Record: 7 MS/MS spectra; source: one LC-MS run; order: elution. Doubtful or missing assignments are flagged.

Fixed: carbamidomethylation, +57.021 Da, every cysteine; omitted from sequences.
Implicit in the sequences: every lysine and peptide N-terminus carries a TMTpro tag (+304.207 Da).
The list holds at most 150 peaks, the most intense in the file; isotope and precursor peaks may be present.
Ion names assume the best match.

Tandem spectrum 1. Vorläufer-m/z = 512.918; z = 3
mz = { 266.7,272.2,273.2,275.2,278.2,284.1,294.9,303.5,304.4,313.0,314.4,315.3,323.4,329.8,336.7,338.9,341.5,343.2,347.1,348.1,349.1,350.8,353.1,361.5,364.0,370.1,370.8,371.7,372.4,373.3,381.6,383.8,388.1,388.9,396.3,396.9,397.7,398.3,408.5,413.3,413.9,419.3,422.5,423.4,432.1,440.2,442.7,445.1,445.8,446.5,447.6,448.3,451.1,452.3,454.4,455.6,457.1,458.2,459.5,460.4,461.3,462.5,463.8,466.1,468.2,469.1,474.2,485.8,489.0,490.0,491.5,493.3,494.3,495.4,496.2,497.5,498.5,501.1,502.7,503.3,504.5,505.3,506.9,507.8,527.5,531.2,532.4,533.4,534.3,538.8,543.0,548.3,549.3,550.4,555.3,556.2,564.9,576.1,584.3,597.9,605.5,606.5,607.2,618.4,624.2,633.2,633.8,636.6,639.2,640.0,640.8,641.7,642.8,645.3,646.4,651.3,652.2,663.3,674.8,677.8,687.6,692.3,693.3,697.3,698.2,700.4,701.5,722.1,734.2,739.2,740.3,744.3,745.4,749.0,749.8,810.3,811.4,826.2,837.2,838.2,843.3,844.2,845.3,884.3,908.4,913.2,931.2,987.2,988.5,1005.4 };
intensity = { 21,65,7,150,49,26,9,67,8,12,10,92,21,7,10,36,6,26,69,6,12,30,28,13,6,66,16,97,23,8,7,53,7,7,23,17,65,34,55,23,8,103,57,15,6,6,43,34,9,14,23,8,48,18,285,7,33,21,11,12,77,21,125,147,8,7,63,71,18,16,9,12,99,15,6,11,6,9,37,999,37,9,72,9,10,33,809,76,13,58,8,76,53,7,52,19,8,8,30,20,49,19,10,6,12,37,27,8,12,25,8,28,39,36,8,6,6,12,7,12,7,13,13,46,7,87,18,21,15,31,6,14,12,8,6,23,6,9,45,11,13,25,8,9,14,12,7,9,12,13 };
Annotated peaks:
mz,ion
272.2,y2
315.3,b4^2
343.2,y3
419.3,y7^2
454.4,y9-H3PO4^2
461.3,b2
462.5,b2+i
494.3,y9-H2O^2
503.3,y9^2
532.4,b3
533.4,b3+i
555.3,y5
556.2,y5+i
700.4,b5
701.5,b5+i
810.3,y8-H3PO4
811.4,y8-H3PO4+i
837.2,y7
838.2,y7+i
Rank 1: GVAPADS(+79.97)PDAPR (0.90)
Explained intensity: 48%

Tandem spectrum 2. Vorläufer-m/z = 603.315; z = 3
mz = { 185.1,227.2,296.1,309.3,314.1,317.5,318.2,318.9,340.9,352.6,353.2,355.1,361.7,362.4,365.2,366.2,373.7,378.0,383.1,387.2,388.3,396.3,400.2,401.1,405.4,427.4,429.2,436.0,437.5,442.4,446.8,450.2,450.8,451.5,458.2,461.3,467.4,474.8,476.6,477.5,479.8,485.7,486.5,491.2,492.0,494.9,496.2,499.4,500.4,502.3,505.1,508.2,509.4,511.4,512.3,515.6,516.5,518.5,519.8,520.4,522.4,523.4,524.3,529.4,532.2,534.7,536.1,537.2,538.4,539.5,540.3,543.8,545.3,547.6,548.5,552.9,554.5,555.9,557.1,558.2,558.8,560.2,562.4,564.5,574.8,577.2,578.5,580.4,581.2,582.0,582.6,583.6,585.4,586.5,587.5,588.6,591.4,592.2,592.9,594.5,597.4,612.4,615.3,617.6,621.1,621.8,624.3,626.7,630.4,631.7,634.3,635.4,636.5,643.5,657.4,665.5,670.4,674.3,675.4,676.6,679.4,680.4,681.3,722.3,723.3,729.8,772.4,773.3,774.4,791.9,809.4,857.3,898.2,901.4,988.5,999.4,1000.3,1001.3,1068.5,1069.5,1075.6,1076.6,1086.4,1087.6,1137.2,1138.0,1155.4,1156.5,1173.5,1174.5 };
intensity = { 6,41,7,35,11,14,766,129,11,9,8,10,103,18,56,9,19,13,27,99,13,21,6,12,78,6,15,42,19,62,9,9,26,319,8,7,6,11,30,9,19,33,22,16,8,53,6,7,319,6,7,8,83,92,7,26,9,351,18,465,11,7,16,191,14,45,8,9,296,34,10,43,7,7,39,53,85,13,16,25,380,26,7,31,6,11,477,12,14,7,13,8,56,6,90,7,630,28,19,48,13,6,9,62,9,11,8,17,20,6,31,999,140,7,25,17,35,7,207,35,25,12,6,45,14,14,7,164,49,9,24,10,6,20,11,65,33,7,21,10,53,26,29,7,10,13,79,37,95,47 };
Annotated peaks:
mz,ion
318.2,y3^2
361.7,y4^2
405.4,y5^2
451.5,b6-H3PO4^2 or y1
494.9,b7-H3PO4^2
500.4,b6^2
509.4,y7-H2O^2
518.5,y7^2
534.7,b7-H2O^2
538.4,y2
539.5,y2+i
543.8,b7^2
578.5,b8-H2O^2
587.5,b8^2
630.4,b10-H3PO4^2
635.4,y3
636.5,y3+i
675.4,b4-H3PO4
676.6,b4-H3PO4+i
679.4,b10^2
722.3,y4
723.3,y4+i
773.3,b4
774.4,b4+i
809.4,y5
999.4,b6
1000.3,b6+i
1068.5,b7-H2O
1069.5,b7-H2O+i
1075.6,b8-H3PO4
1076.6,b8-H3PO4+i
1086.4,b7
1087.6,b7+i
1173.5,b8
1174.5,b8+i
Rank 1: TS(+79.97)SLPESSPSK (0.40); alternatively TSS(+79.97)LPESSPSK (0.40); alternatively T(+79.97)SSLPESSPSK (0.20)
The peaks do not settle the modification site.

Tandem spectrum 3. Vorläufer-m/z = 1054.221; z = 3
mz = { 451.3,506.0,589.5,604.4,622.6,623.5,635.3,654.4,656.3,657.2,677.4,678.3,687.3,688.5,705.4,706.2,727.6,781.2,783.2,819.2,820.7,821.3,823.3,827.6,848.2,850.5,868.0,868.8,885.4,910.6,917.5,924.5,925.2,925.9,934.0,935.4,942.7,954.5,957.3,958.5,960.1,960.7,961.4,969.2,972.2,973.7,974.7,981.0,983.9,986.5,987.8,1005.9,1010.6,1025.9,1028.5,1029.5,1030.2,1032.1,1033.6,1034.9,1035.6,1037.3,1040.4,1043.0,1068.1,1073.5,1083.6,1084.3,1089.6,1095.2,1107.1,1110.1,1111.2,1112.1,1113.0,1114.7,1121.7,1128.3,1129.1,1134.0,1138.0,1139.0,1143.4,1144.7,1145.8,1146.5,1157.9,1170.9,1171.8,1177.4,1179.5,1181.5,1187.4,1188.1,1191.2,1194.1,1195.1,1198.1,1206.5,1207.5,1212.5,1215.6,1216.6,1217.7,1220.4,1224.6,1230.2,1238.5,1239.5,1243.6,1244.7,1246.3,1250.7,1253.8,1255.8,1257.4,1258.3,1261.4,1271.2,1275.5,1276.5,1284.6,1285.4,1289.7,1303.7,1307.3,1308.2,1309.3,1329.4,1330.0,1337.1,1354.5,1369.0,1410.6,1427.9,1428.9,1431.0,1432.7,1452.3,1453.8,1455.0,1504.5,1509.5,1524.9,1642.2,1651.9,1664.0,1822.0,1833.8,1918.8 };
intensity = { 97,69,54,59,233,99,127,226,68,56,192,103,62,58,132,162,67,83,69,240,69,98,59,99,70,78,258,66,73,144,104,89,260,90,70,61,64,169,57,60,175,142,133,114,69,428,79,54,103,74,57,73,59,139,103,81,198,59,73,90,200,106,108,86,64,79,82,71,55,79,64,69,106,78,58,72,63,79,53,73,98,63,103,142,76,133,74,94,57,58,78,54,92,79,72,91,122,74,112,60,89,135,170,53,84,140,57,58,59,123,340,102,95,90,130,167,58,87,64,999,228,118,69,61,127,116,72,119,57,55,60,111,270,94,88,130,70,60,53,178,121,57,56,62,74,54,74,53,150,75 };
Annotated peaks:
mz,ion
451.3,y1
622.6,b8^2
677.4,y3
678.3,y3+i
705.4,b10-H3PO4^2 or y11-H2O^2
821.3,y5
827.6,y13^2
917.5,y6-NH3
924.5,b14-H3PO4^2
954.5,b6-H2O
973.7,b14^2
1095.2,y17^2
1121.7,b18-H3PO4^2
1144.7,y8 or y18^2
1170.9,b18^2
1215.6,y9
1243.6,b8 or y20^2
1427.9,y11
Rank 1: LEQTPVRDPS(+79.97)PEPDAPLLGSPEK (0.95)
Explained intensity: 15%

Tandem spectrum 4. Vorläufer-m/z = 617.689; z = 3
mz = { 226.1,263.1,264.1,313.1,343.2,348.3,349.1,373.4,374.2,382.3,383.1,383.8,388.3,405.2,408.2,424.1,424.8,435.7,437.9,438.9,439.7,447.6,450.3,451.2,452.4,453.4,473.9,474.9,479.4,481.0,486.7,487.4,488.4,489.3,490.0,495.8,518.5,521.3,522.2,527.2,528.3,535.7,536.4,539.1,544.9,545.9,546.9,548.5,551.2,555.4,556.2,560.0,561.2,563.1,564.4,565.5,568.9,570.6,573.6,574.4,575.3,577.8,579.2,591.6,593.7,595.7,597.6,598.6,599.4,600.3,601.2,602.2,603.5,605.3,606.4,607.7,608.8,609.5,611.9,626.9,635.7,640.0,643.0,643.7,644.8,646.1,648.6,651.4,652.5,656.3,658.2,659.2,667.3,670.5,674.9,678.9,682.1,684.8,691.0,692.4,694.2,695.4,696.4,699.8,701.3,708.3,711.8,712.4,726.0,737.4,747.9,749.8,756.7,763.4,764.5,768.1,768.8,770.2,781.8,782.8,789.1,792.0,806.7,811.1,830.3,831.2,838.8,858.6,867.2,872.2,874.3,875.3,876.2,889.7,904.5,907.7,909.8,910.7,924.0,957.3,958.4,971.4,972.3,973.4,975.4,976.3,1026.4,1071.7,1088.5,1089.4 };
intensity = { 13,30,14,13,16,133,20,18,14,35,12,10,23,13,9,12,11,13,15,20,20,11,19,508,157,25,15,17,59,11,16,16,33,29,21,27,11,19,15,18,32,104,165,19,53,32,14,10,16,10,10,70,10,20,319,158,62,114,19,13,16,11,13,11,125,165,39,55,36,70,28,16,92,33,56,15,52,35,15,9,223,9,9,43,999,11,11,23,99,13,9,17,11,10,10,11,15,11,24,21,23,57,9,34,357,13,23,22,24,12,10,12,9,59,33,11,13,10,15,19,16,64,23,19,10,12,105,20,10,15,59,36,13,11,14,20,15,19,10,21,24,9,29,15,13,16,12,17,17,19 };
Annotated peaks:
mz,ion
451.2,y1
452.4,y1+i
495.8,b7-H3PO4^2
535.7,b7-H2O^2
564.4,y2
565.5,y2+i
595.7,b9-H3PO4^2
608.8,b8^2
644.8,b9^2
701.3,b10^2
763.4,y4
764.5,y4+i
874.3,b5
875.3,b5+i
Rank 1: S(+79.97)TSTITLQALK (0.35); alternatively STS(+79.97)TITLQALK (0.30); alternatively STST(+79.97)ITLQALK (0.20); alternatively ST(+79.97)STITLQALK (0.15)
The peaks do not settle the modification site.

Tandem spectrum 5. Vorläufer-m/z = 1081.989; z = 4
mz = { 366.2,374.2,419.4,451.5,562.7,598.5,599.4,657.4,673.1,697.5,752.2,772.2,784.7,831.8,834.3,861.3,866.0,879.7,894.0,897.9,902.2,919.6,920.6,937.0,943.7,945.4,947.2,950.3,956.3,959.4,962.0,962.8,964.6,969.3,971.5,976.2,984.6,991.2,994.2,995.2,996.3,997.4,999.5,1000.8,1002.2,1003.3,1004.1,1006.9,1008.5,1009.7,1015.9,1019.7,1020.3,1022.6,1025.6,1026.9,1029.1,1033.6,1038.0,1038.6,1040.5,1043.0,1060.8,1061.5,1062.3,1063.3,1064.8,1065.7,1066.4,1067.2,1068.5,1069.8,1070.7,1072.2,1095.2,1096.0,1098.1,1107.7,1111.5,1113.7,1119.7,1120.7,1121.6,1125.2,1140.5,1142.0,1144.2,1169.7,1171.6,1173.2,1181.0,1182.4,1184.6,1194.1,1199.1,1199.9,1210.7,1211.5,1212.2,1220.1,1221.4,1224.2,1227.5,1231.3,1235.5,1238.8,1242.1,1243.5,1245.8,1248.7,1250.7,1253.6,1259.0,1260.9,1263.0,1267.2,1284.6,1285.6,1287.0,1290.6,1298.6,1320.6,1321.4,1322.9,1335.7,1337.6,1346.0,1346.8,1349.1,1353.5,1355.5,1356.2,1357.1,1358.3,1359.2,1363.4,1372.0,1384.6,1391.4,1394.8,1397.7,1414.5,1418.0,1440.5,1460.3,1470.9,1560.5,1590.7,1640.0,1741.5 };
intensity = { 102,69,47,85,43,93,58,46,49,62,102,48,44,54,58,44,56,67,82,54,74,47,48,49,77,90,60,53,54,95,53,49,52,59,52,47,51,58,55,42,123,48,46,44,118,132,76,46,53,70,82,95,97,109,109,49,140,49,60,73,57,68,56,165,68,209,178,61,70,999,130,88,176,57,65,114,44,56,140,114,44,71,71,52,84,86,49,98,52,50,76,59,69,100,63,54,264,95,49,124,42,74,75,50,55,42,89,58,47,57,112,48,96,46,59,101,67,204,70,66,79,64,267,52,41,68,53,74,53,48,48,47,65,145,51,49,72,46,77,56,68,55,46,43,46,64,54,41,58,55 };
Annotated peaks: none made
Rank 1: unknown

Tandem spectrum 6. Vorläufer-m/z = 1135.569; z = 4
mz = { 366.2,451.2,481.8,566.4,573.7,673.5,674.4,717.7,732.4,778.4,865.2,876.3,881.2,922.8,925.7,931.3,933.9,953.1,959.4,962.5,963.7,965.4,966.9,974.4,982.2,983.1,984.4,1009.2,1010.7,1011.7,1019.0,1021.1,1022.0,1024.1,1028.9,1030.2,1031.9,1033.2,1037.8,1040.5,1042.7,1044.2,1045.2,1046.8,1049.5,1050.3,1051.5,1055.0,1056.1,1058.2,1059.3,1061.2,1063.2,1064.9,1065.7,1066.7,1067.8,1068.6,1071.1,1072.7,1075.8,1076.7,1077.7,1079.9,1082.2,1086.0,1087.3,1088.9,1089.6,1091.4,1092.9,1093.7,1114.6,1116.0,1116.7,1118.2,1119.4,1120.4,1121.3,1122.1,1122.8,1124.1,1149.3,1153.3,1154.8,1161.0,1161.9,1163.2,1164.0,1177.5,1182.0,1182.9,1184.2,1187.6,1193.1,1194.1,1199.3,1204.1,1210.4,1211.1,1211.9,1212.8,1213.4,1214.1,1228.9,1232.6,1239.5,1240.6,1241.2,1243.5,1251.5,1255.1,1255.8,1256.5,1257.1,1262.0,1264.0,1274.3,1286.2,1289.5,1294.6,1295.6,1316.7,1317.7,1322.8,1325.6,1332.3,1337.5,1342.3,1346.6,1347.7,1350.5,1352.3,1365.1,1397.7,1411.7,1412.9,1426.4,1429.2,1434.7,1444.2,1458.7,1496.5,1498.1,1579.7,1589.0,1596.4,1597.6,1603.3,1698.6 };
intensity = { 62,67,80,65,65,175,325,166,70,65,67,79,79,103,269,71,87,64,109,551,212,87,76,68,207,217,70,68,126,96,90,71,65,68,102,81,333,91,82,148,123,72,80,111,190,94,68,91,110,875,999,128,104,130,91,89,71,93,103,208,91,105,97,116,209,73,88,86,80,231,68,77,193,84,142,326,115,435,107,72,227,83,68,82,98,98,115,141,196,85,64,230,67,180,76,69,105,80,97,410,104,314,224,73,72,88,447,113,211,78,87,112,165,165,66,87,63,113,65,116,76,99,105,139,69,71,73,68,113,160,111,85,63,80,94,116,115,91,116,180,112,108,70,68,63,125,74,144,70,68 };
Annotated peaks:
mz,ion
451.2,y1
778.4,y4
962.5,y6
963.7,y6+i
984.4,b7
1058.2,y17^2
1211.1,y20^2
1212.8,b22^2
1232.6,y8-NH3
1239.5,y21^2
1255.8,b24-H3PO4^2 or b10
1346.6,y9
1596.4,b31-H3PO4^2
Rank 1: FSGETSASALS(+79.97)PTSAAIVGGFTPSPSEAISPWTPSPTEK as its M+1 isotope (0.30); alternatively FSGETSASALSPTS(+79.97)AAIVGGFTPSPSEAISPWTPSPTEK as its M+1 isotope (0.10); alternatively FSGETSASALSPT(+79.97)SAAIVGGFTPSPSEAISPWTPSPTEK as its M+1 isotope (0.05)
The peaks do not settle the modification site.

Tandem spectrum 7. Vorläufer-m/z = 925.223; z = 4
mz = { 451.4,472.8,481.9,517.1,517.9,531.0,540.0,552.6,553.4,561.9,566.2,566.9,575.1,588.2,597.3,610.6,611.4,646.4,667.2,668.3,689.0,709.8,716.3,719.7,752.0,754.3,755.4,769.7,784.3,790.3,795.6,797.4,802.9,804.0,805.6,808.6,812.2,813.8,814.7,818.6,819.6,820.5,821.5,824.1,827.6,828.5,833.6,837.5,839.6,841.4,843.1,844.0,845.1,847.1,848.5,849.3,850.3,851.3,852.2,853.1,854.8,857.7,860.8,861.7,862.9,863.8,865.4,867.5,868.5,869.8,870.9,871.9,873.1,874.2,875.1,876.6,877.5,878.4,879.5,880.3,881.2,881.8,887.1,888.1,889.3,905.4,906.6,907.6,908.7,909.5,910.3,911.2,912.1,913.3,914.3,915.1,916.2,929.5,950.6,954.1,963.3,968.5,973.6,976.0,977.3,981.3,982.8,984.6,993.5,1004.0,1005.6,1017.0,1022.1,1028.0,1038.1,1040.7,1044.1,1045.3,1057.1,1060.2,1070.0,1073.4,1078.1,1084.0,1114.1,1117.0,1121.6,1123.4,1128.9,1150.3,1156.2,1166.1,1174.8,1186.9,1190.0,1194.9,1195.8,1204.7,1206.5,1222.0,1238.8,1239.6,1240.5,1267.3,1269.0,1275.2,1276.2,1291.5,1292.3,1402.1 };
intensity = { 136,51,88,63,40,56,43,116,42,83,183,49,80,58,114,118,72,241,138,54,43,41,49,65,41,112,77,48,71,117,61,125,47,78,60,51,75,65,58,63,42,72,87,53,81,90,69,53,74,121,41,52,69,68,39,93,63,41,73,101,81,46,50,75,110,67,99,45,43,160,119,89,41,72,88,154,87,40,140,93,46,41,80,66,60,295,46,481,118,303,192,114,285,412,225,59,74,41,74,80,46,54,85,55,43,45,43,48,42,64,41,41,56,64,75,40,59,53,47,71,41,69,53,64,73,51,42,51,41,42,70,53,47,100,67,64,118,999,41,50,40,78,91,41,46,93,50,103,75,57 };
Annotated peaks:
mz,ion
451.4,y1
667.2,y3
668.3,y3+i
754.3,y4
841.4,y5
869.8,y14^2
879.5,b6-H3PO4
880.3,b6-H3PO4+i
977.3,b6
1204.7,y21^2
1275.2,y23^2
1291.5,b10
1292.3,b10+i
Rank 1: SMS(+79.97)ETGTAAAPGVSSELLSVAAQTLLSSDTK (0.30); alternatively S(+79.97)MSETGTAAAPGVSSELLSVAAQTLLSSDTK (0.30); alternatively SMSET(+79.97)GTAAAPGVSSELLSVAAQTLLSSDTK (0.15); alternatively SMSETGT(+79.97)AAAPGVSSELLSVAAQTLLSSDTK (0.10)
The peaks do not settle the modification site.

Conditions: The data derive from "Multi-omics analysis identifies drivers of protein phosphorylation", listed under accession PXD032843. Sample organism: Mus musculus. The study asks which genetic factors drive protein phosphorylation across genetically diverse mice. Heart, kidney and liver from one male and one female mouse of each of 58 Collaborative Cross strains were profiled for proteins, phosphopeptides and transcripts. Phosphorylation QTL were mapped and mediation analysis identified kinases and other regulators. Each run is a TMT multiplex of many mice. Urea lysis, reduction/alkylation, Lys-C/trypsin digestion, TMT16plex (heart, kidney) or TMT11plex (liver) labelling with pooled reference channel, Fe-NTA phosphopeptide enrichment; nanoLC on Orbitrap Eclipse/Lumos, SPS-MS3, FAIMS. Digest: Lys-C. Fragmentation mode: CID. MS2 resolution: low (0.5 m/z tolerance).